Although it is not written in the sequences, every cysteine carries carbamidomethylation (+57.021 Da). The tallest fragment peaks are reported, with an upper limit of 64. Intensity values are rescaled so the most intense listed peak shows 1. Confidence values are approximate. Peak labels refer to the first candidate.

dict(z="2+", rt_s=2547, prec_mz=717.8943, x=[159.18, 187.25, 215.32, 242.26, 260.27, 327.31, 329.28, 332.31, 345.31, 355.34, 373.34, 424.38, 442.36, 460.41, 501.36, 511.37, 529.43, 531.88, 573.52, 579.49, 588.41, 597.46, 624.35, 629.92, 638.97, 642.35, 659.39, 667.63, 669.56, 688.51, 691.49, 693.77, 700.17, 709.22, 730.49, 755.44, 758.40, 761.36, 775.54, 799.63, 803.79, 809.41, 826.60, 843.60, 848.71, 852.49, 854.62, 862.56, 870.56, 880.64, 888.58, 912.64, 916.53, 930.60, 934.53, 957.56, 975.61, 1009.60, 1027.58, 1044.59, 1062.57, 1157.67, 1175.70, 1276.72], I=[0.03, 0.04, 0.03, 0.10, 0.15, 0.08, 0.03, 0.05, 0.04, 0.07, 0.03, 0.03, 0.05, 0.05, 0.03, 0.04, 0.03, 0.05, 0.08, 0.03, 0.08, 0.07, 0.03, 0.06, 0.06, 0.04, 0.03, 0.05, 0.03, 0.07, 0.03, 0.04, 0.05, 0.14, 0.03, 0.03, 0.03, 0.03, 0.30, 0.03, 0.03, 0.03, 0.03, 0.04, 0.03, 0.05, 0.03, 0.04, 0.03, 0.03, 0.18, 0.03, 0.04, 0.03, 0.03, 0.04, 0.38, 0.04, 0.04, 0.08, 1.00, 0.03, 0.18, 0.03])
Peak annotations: 332.31: y3, 573.52: y5, 688.51: y6, 775.54: y7, 888.58: y8, 975.61: y9, 1062.57: y10, 531.88: y10²⁺, 1175.70: y11, 588.41: y11²⁺, 1276.72: y12, 638.97: y12²⁺, 159.18: b2, 260.27: b3, 373.34: b4, 862.56: b9, 870.56: y8-H2O, 1044.59: y10-H2O, 1157.67: y11-H2O, 242.26: b3-H2O, 355.34: b4-H2O, 529.43: b6-H2O, 642.35: b7-H2O, 345.31: a4, 709.22: p-H2O²⁺
Candidate: TGTISSISDLQGKK, 0.99
Modifications: none; Formula: C60H107N17O23; Share of listed intensity explained: 69%; Neutral mass: 1433.774 Da; Stretches of unproven order: T1-G2, L10-Q11, G12-K14

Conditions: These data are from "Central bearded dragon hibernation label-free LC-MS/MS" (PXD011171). Material from Pogona vitticeps was analysed. The digest was prepared with trypsin. For these measurements the instrument was Orbitrap Fusion Lumos. Fragment m/z values are accurate only to about 0.5.